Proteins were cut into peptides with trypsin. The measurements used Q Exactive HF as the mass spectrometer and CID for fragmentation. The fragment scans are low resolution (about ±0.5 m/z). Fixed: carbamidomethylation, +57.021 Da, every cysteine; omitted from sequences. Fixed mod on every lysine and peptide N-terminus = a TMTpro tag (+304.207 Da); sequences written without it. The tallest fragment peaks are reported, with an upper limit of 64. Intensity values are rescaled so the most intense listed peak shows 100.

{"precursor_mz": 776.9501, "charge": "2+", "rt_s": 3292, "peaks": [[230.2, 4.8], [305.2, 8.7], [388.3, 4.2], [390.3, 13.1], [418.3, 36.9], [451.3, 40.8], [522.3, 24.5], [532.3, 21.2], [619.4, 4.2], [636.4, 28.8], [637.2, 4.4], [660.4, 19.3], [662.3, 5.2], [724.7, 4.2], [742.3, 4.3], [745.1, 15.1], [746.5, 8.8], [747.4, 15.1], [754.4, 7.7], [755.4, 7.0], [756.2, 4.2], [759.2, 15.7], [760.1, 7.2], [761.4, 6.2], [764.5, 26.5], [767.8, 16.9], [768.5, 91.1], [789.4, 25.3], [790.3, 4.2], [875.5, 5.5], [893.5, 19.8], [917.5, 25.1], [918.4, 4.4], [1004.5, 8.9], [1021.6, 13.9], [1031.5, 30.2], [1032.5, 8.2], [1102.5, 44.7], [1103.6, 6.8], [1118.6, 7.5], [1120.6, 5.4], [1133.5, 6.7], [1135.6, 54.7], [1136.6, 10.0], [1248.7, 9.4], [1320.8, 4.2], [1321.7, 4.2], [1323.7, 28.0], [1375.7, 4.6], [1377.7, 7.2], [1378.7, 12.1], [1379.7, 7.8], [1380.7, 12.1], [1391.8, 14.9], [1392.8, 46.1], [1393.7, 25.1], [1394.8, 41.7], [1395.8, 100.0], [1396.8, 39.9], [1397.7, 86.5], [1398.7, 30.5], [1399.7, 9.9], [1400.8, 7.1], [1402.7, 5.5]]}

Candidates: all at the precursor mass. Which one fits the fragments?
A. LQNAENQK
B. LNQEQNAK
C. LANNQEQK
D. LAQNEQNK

Final answer: B, LNQEQNAK.

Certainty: 99%
Peaks accounted for: 390.3 is a1 | 418.3 is b1 | 451.3 is y1 | 522.3 is y2 | 532.3 is b2 | 619.4 is y3-NH3 | 636.4 is y3 | 637.2 is y3 M+1 | 660.4 is b3 | 747.4 is y4-NH3 | 761.4 is a4 | 764.5 is y4 | 767.8 is prec-H2O++ | 789.4 is b4 | 790.3 is b4 M+1 | 875.5 is y5-H2O | 893.5 is y5 | 917.5 is b5 | 918.4 is b5 M+1 | 1004.5 is y6-NH3 | 1021.6 is y6 | 1031.5 is b6 | 1032.5 is b6 M+1 | 1102.5 is b7 | 1103.6 is b7 M+1 | 1118.6 is y7-NH3 | 1135.6 is y7 | 1136.6 is y7 M+1